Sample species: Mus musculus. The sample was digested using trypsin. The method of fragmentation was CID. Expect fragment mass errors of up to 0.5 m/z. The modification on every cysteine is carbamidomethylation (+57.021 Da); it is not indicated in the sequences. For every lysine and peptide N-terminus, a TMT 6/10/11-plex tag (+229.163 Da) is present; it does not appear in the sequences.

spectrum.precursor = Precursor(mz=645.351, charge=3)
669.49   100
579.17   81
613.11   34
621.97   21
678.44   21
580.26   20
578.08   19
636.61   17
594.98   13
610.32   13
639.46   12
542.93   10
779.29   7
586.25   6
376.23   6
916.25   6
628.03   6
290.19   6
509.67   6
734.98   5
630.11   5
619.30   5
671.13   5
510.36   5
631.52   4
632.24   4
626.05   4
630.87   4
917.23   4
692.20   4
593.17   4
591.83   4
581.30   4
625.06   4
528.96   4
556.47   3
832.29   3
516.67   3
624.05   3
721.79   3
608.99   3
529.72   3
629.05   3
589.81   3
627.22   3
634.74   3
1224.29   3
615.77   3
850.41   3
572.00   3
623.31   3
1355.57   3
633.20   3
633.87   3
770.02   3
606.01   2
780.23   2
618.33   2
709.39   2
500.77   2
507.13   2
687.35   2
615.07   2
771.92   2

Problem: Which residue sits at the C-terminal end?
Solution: It is arginine (R).

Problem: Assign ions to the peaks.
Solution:
509.67 y(10)++
542.93 b(7)++
578.08 b(8)++
579.17 y(5)
580.26 y(5) iso1
593.17 b(3)
613.11 b(9)-H2O++
621.97 b(9)++
639.46 prec-H2O+++
669.49 b(10)-H2O++
678.44 b(10)++
692.20 y(6)
779.29 y(7)
780.23 y(7) iso1
850.41 y(8)
916.25 b(5)
917.23 b(5) iso1
1355.57 b(10)

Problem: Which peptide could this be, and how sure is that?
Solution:
1. LYSCYPAASLPPLPR (confidence 99%)

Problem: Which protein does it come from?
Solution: HCLS1-binding protein 3 (Hs1bp3, Q3TC93), residues 81 to 95.

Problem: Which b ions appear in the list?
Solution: b3, b5, b7, b8, b9 and b10.

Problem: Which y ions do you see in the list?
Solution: y5, y6, y7, y8 and y10.

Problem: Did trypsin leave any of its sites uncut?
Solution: No missed sites.